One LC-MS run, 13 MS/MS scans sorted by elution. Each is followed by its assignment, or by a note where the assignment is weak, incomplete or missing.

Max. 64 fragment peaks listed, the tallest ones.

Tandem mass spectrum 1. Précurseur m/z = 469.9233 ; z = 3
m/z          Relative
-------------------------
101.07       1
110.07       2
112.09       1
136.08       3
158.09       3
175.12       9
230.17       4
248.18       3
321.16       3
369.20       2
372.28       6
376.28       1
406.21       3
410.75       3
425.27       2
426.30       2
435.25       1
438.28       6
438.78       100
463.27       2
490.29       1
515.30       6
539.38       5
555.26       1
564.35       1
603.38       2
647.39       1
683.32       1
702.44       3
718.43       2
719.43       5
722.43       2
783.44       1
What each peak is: 175.12 [y1+], 369.20 [y3+], 555.26 [y5+], 683.32 [y6+], 515.30 [b3+], 158.09 [y1-NH3+], 101.07 [immonium Q], 110.07 [immonium H], 112.09 [immonium R-NH3], 230.17 [tag ion]
Peptide: [+229.1629]-N[+0.9840]GLPIQADGHR
How sure: 0.65
Neutral mass: 1406.748 Da

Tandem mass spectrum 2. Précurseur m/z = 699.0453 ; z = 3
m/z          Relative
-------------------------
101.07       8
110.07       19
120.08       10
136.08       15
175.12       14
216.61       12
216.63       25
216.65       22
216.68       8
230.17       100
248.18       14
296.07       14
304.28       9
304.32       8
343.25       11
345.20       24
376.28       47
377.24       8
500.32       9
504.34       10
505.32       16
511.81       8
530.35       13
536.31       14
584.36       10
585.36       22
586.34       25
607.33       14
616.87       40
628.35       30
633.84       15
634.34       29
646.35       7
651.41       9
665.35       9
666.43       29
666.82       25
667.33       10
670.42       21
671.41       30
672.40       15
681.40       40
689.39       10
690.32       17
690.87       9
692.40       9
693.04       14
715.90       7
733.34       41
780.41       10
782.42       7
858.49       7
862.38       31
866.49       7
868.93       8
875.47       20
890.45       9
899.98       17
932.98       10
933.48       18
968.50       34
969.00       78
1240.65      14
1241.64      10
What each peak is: 376.28 [y1+], 536.31 [y2+], 665.35 [y3+], 511.81 [y4++], 616.87 [y6++], 681.40 [y7++], 782.42 [y9++], 875.47 [y10++], 345.20 [b1+], 733.34 [b4+], 862.38 [b5+], 672.40 [y7-H2O++], 693.04 [parent-NH3+++], 230.17 [tag ion]
Peptide: [+229.1629]-DWSDEPIK[+229.1629]EC[+57.0215]K[+229.1629] via the M+1 peak
How sure: 0.99
Modifications: a TMT 6/10/11-plex tag on the N-terminus, a TMT 6/10/11-plex tag on K8, carbamidomethylation on C10 and a TMT 6/10/11-plex tag on K11 | Chemical formula: C84[13C]12H151N18[15N]3O28S | Explained intensity: 34% | Backbone bonds with an ion: 8 of 10 | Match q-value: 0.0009 | Neutral mass: 2094.114 Da (M+1 peak) | Residues whose order the peaks leave open: S3-D4, P6-I7

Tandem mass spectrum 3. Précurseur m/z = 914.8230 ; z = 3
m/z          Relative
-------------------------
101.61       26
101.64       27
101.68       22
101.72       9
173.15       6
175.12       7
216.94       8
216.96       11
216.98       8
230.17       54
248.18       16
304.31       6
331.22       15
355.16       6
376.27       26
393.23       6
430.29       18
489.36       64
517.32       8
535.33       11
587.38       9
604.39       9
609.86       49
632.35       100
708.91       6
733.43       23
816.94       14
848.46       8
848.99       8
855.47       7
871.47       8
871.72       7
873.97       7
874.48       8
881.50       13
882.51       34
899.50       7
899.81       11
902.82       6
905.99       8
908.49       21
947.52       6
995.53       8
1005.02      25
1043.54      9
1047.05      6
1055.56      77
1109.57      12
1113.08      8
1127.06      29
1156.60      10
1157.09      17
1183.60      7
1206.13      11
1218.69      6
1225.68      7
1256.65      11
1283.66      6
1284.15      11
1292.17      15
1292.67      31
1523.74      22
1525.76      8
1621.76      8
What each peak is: 376.27 [y1+], 489.36 [y2+], 604.39 [y3+], 733.43 [y4+], 848.46 [y5+], 995.53 [y6+], 1109.57 [y7+], 1523.74 [y11+], 1055.56 [y15++], 1113.08 [y16++], 1156.60 [y17++], 1206.13 [y18++], 331.22 [b1+], 430.29 [b2+], 517.32 [b3+], 632.35 [b4+], 1218.69 [b8+], 609.86 [b8++], 708.91 [b10++], 816.94 [b12++], 873.97 [b13++], 947.52 [b14++], 1005.02 [b15++], 1127.06 [b17++], 1183.60 [b18++], 1047.05 [y15-NH3++], 908.49 [parent-H2O+++], 587.38 [int(GTAK[+229.1629])], 230.17 [tag ion], 874.48 [b13++ 13C]
Peptide: [+229.1629]-TVSN[+0.9840]GTAK[+229.1629]PTSENFDEDLK[+229.1629] via the M+1 peak
How sure: 0.90
Modifications: a TMT 6/10/11-plex tag on the N-terminus, deamidation on N4, a TMT 6/10/11-plex tag on K8 and a TMT 6/10/11-plex tag on K19 | Chemical formula: C110[13C]12H196N25[15N]3O42 | Explained intensity: 62% | Backbone bonds with an ion: 13 of 18 | Neutral mass: 2741.447 Da (M+1 peak) | Residues whose order the peaks leave open: G5-K8, P9-T10, S11-E12

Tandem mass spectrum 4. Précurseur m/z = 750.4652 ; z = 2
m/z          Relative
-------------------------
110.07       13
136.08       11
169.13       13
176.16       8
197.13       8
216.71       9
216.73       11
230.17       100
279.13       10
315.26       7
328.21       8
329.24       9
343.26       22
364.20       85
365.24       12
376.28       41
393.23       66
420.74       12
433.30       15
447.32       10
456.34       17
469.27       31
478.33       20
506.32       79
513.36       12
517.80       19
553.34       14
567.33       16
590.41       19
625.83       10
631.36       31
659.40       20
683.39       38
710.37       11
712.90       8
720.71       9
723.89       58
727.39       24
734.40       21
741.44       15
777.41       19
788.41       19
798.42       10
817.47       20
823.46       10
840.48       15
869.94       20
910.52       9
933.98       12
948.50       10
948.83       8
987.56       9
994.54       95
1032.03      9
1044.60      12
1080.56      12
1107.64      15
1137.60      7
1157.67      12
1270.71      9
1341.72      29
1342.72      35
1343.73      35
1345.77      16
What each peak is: 376.28 [y1+], 590.41 [y3+], 987.56 [y7+], 1044.60 [y8+], 1157.67 [y9+], 343.26 [b1+], 456.34 [b2+], 513.36 [b3+], 910.52 [b7+], 994.54 [b8-NH3+], 1107.64 [b9-NH3+], 315.26 [a1+], 230.17 [tag ion]
Peptide: [+229.1629]-ILGPQGN[+0.9840]TIK[+229.1629]
How sure: 0.75
Could also be: [+229.1629]-ILGPQ[+0.9840]GNTIK[+229.1629] (prob. 0.20)
Neutral mass: 1498.916 Da

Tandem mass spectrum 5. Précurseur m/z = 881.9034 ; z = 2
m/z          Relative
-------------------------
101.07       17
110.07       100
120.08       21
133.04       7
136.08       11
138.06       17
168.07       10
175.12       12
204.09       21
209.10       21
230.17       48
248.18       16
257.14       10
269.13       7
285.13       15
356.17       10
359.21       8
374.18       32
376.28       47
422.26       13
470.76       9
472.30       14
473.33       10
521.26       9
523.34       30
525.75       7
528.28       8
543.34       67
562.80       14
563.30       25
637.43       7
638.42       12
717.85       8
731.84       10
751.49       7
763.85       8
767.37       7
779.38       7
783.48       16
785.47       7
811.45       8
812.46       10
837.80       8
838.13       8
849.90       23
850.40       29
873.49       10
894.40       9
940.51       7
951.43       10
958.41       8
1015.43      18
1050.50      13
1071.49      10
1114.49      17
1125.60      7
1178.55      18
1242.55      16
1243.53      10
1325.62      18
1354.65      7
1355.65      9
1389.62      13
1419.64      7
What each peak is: 374.18 [y3+], 521.26 [y4+], 958.41 [b6+], 1015.43 [b7+], 1114.49 [b8+], 1242.55 [b9+], 1389.62 [b10+], 763.85 [b11++], 356.17 [y3-H2O+], 563.30 [b3-CH4SO+], 779.38 [b5-CH4SO+], 951.43 [b7-CH4SO+], 1050.50 [b8-CH4SO+], 1178.55 [b9-CH4SO+], 1325.62 [b10-CH4SO+], 849.90 [parent-CH4SO++], 101.07 [immonium Q], 110.07 [immonium H], 120.08 [immonium F], 136.08 [immonium Y], 230.17 [tag ion], 850.40 [parent-CH4SO++ 13C]
Peptide: [+229.1629]-M[+15.9949]YSTDDGVQFHAF
How sure: 0.75
Neutral mass: 1761.792 Da

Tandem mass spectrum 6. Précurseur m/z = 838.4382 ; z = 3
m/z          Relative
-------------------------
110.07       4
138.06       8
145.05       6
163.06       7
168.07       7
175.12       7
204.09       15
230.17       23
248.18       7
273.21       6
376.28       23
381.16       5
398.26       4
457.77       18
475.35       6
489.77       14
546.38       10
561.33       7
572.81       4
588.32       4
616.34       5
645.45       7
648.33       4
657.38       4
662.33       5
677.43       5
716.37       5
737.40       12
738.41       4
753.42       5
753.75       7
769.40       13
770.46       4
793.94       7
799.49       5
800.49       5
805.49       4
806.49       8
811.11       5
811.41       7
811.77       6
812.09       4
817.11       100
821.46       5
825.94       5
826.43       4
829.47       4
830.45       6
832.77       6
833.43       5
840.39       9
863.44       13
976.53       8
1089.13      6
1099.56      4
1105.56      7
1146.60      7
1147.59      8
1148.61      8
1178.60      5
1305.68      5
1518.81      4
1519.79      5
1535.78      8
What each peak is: 175.12 [y1+], 588.32 [y5+], 716.37 [y6+], 863.44 [y7+], 976.53 [y8+], 1105.56 [y9+], 1305.68 [y11+], 1535.78 [y13+], 489.77 [b4++], 648.33 [b7++], 769.40 [b9++], 825.94 [b10++], 1519.79 [b9-H2O+], 817.11 [parent-CH4SO+++], 832.77 [parent-NH3+++], 230.17 [tag ion]
Peptide: [+229.1629]-M[+15.9949]K[+229.1629]EDTESLEIFQNEVAR
How sure: 0.99
Modifications: a TMT 6/10/11-plex tag on the N-terminus, oxidation on M1 and a TMT 6/10/11-plex tag on K2 | Chemical formula: C102[13C]8H179N25[15N]2O37S | Explained intensity: 41% | Backbone bonds with an ion: 9 of 16 | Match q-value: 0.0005 | Neutral mass: 2512.293 Da | Residues whose order the peaks leave open: M1-D4, T5-E6, N13-A16

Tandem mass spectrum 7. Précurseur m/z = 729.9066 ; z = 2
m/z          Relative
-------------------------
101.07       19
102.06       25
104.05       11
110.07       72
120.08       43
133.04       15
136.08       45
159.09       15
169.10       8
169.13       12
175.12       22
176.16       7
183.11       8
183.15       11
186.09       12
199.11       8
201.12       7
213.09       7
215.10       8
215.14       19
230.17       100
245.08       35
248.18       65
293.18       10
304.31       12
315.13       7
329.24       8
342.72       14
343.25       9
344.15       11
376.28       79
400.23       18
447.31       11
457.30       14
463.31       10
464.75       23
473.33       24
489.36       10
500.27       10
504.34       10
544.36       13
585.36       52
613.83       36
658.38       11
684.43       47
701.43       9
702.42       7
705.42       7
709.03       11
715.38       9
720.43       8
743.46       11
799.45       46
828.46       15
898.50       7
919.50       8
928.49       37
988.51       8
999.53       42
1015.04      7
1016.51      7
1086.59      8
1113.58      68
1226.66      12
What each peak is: 457.30 [b2+], 585.36 [b3+], 684.43 [b4+], 799.45 [b5+], 928.49 [b6+], 999.53 [b7+], 1113.58 [b8+], 1226.66 [b9+], 102.06 [y1-H2O+], 215.14 [y2-H2O+], 315.13 [int(EAN)], 344.15 [int(VDE)], 101.07 [immonium Q], 230.17 [tag ion]
Peptide: [+229.1629]-NIQVDEANLLT
How sure: 0.98
Modifications: a TMT 6/10/11-plex tag on the N-terminus | Chemical formula: C60[13C]4H108N15[15N]O22 | Explained intensity: 37% | Backbone bonds with an ion: 8 of 10 | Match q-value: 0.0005 | Neutral mass: 1457.799 Da | Residues whose order the peaks leave open: N1-I2, L10-T11

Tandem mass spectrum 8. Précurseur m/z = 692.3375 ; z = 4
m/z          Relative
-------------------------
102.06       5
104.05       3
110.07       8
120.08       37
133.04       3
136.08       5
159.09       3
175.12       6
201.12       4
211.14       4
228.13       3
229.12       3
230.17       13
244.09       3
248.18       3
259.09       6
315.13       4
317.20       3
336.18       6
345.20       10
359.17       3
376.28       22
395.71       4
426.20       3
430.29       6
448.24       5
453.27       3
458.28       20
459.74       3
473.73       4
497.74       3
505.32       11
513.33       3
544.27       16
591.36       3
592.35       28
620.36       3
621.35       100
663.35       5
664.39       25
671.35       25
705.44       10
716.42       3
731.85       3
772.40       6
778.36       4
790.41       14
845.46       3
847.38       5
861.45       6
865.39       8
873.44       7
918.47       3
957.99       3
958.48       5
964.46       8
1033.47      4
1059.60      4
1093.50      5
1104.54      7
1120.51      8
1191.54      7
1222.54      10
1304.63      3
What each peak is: 175.12 [y1+], 317.20 [y3+], 671.35 [y6+], 336.18 [y6++], 772.40 [y7+], 873.44 [y8+], 1033.47 [y9+], 1120.51 [y10+], 1191.54 [y11+], 1304.63 [y12+], 544.27 [b3+], 790.41 [b5+], 861.45 [b6+], 918.47 [b7+], 1104.54 [b9+], 228.13 [int(VAG)], 244.09 [int(GAD)], 315.13 [int(AGAD)], 359.17 [int(INM)], 426.20 [int(PQEA)], 102.06 [immonium E], 104.05 [immonium M], 120.08 [immonium F], 133.04 [immonium C(cam)], 230.17 [tag ion]
Peptide: [+229.1629]-PGC[+57.0215]FVAGADINMLASC[+57.0215]TTPQEAAR
How sure: 0.99
Modifications: a TMT 6/10/11-plex tag on the N-terminus, carbamidomethylation on C3 and carbamidomethylation on C16 | Chemical formula: C113[13C]4H189N32[15N]O38S3 | Explained intensity: 35% | Backbone bonds with an ion: 14 of 23 | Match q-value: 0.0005 | Neutral mass: 2765.321 Da | Residues whose order the peaks leave open: P1-C3, F4-V5, A8-D9, I10-M12, P19-E21

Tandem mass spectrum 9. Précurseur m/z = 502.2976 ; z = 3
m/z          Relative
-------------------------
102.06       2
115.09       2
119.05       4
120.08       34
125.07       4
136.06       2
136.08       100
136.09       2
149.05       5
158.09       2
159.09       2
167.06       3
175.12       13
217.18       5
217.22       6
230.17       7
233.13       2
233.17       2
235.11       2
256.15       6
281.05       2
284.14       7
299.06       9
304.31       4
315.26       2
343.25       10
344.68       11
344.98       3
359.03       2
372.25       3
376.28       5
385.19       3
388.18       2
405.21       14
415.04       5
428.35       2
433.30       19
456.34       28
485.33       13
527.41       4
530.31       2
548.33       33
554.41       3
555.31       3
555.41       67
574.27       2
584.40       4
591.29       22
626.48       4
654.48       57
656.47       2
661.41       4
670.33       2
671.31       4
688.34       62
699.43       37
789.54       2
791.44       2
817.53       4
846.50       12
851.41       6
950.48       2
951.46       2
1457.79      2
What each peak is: 175.12 [y1+], 405.21 [y3+], 591.29 [y4+], 688.34 [y5+], 344.68 [y5++], 851.41 [y6+], 950.48 [y7+], 343.25 [b1+], 456.34 [b2+], 555.41 [b3+], 654.48 [b4+], 817.53 [b5+], 158.09 [y1-NH3+], 388.18 [y3-NH3+], 574.27 [y4-NH3+], 670.33 [y5-H2O+], 671.31 [y5-NH3+], 315.26 [a1+], 428.35 [a2+], 527.41 [a3+], 626.48 [a4+], 256.15 [int(PW-CO)], 284.14 [int(PW)], 385.19 [int(PWT)], 136.08 [immonium Y], 159.09 [immonium W], 230.17 [tag ion]
Peptide: [+229.1629]-LLVVYPWTQ[+0.9840]R
How sure: 0.98
Modifications: a TMT 6/10/11-plex tag on the N-terminus and deamidation on Q9 | Chemical formula: C70[13C]4H114N15[15N]O17 | Explained intensity: 64% | Backbone bonds with an ion: 8 of 9 | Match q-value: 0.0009 | Neutral mass: 1503.871 Da | Residues whose order the peaks leave open: T8-Q9

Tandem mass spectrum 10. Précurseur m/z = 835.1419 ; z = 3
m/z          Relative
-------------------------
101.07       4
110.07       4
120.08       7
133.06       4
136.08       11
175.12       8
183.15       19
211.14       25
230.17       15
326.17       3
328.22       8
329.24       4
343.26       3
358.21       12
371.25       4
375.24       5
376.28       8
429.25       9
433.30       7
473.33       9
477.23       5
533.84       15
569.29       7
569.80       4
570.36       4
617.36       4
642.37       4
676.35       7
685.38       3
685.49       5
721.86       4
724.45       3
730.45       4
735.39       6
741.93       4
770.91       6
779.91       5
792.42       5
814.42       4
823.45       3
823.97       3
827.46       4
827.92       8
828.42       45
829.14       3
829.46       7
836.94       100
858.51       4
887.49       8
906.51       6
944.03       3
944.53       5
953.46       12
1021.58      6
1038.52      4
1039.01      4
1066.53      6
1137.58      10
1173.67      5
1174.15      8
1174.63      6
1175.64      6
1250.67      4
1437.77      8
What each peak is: 175.12 [y1+], 375.24 [y3+], 617.36 [y5+], 730.45 [y6+], 858.51 [y7+], 1021.58 [y8+], 1437.77 [y12+], 343.26 [b1+], 371.25 [b4++], 685.38 [b10++], 741.93 [b11++], 823.45 [b12++], 887.49 [b13++], 944.03 [b14++], 358.21 [y3-NH3+], 724.45 [b4-NH3+], 829.14 [parent-H2O+++], 829.46 [parent-NH3+++], 101.07 [immonium Q], 136.08 [immonium Y], 230.17 [tag ion], 944.53 [b14++ 13C]
Peptide: [+229.1629]-LLERPLDSQ[+0.9840]SIYQLIEISR
How sure: 0.95
Modifications: a TMT 6/10/11-plex tag on the N-terminus and deamidation on Q9 | Chemical formula: C109[13C]4H188N27[15N]O35 | Explained intensity: 23% | Backbone bonds with an ion: 10 of 18 | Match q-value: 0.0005 | Neutral mass: 2502.404 Da | Residues whose order the peaks leave open: L2-R4, P5-D7, S8-S10, I15-E16, I17-S18

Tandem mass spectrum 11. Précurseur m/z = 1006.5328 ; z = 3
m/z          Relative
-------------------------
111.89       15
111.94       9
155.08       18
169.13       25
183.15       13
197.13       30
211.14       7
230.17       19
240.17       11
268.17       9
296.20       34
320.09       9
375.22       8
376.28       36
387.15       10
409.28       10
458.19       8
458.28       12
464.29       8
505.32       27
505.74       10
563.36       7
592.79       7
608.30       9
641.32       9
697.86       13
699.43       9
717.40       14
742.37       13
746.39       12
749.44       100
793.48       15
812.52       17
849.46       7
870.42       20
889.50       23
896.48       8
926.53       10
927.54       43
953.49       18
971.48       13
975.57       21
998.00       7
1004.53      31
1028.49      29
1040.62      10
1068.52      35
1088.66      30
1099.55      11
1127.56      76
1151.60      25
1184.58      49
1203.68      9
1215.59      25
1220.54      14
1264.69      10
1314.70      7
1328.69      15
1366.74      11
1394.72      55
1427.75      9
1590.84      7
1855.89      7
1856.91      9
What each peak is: 376.28 [y1+], 505.32 [y2+], 749.44 [y4+], 375.22 [y4++], 896.48 [y5+], 953.49 [y6+], 1068.52 [y7+], 1215.59 [y8+], 608.30 [y8++], 1328.69 [y9+], 1427.75 [y10+], 742.37 [b4+], 870.42 [b5+], 971.48 [b6+], 1028.49 [b7+], 1127.56 [b8+], 1184.58 [b9+], 1394.72 [b11+], 1590.84 [b13+], 889.50 [y6-CH4SO+], 1004.53 [y7-CH4SO+], 1264.69 [y9-CH4SO+], 155.08 [int(GP)], 169.13 [int(PV-CO)], 183.15 [int(PL-CO)], 197.13 [int(PV)], 211.14 [int(PL)], 268.17 [int(GPL)], 296.20 [int(PVV)], 320.09 [int(N[+0.9840]GM[+15.9949])], 409.28 [int(LPVV)], 230.17 [tag ion]
Peptide: [+229.1629]-GYYEQTGVGPLPVVLFN[+0.9840]GM[+15.9949]PFEK[+229.1629]
How sure: 0.99
Modifications: a TMT 6/10/11-plex tag on the N-terminus, deamidation on N17, oxidation on M19 and a TMT 6/10/11-plex tag on K23 | Chemical formula: C136[13C]8H215N27[15N]2O39S | Explained intensity: 66% | Backbone bonds with an ion: 16 of 22 | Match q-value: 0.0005 | Neutral mass: 3016.577 Da | Residues whose order the peaks leave open: G1-E4, P10-L11, P12-V13, P20-F21

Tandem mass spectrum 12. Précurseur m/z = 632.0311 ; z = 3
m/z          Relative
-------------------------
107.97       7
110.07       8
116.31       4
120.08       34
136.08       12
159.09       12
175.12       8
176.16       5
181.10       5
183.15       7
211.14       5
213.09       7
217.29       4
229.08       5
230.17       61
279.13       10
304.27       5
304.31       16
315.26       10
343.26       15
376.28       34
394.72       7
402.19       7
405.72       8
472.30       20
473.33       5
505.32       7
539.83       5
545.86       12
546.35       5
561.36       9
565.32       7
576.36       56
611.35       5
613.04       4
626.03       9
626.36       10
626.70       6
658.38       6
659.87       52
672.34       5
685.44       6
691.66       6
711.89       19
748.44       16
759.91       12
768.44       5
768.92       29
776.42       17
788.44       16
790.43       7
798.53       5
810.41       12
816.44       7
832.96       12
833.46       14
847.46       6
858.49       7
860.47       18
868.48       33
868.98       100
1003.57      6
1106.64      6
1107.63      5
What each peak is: 376.28 [y1+], 505.32 [y2+], 576.36 [y3+], 810.41 [y5+], 405.72 [y5++], 711.89 [y10++], 776.42 [y11++], 343.26 [b1+], 472.30 [b2+], 658.38 [b3+], 858.49 [b5+], 315.26 [a1+], 626.03 [parent-H2O+++], 626.36 [parent-NH3+++], 159.09 [immonium W], 230.17 [tag ion]
Peptide: [+229.1629]-LEWLSLLPDAEK[+229.1629] with a sodium ion in place of a proton (+21.982 Da) (unlocalised)
How sure: 0.90
Neutral mass: 1893.071 Da

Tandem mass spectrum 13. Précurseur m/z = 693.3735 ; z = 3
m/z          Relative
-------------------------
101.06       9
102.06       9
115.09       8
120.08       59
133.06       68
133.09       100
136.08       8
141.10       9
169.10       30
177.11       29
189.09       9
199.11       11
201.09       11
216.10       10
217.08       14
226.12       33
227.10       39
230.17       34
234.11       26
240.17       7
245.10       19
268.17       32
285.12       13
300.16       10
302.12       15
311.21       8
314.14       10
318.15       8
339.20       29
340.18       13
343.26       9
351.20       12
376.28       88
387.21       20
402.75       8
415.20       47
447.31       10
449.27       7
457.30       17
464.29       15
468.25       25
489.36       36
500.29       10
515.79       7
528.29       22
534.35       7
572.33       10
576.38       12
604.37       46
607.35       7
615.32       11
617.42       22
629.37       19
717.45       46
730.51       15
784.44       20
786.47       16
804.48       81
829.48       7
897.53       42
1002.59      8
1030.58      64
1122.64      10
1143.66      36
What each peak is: 133.06 [y1+], 234.11 [y2+], 343.26 [b1+], 457.30 [b2+], 604.37 [b3+], 717.45 [b4+], 804.48 [b5+], 1030.58 [b7+], 1143.66 [b8+], 216.10 [y2-H2O+], 217.08 [y2-NH3+], 786.47 [b5-H2O+], 576.38 [a3+], 1002.59 [a7+], 268.17 [int(PAV)], 300.16 [int(VAE)], 314.14 [int(SPE)], 339.20 [int(PAVA)], 340.18 [int(PEL)], 468.25 [int(PAVAE)], 607.35 [int(PELPAV)], 615.32 [int(PAVAEF)], 102.06 [immonium E], 120.08 [immonium F], 230.17 [tag ion]
Peptide: [+229.1629]-LNFLSPELPAVAEFSTN
How sure: 0.99
Modifications: a TMT 6/10/11-plex tag on the N-terminus | Chemical formula: C93[13C]4H149N20[15N]O29 | Explained intensity: 46% | Backbone bonds with an ion: 9 of 16 | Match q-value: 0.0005 | Neutral mass: 2077.099 Da | Residues whose order the peaks leave open: P6-E7, P9-S15

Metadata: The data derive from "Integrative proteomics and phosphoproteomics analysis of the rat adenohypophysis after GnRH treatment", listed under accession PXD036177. The sample is from Rattus norvegicus. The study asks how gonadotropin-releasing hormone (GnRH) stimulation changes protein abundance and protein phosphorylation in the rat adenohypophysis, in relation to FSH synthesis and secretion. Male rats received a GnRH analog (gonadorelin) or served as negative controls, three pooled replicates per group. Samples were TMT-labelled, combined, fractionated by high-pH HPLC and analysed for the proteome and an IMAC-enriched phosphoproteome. Conditions of this sample: material: adenohypophysis; multiplexed conditions: negative control and GnRH (gonadorelin) treated. The proteins underwent trypsin digestion. The fragmentation method was HCD, and the measurements were made on Q Exactive HF.